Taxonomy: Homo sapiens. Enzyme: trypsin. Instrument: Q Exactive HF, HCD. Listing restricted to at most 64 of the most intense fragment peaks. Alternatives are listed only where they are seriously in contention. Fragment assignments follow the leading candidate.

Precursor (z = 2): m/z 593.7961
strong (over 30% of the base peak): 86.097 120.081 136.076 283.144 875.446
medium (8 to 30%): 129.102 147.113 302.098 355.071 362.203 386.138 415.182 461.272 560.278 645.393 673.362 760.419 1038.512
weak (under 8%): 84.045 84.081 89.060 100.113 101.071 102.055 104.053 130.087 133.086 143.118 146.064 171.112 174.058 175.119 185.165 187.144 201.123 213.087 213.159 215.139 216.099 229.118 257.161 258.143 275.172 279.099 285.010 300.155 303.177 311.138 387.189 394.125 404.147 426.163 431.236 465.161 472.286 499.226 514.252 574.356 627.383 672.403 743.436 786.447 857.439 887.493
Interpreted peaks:
120.081  Imm-F
283.144  a2
136.076  Imm-Y
875.446  y8
86.097  Imm-L/I
362.203  y3
461.272  y4
302.098  int(DDA)
415.182  int(DDAI)
147.113  y1
760.419  y7
1038.512  y9
129.102  y1-18
645.393  y6
311.138  b2
574.356  y5
258.143  y2-17
101.071  Imm-Q
275.172  y2
216.099  int(SQ)
300.155  int(DAI)
84.081  Imm-K-17
185.165  int(IV-28)
394.125  int(YDD)
426.163  b3
130.087  y1-17
465.161  int(YDDA)
627.383  y6-18
257.161  y2-18
84.045  Imm-Q-17
213.159  int(IV)
279.099  int(YD)
857.439  y8-18
Candidates:
1. FYDDAIVSQK with an M+1 precursor | 90%
Explained intensity: 76% | Backbone bonds with an ion: 9 of 9 | Neutral mass: 1185.578 Da (M+1 peak)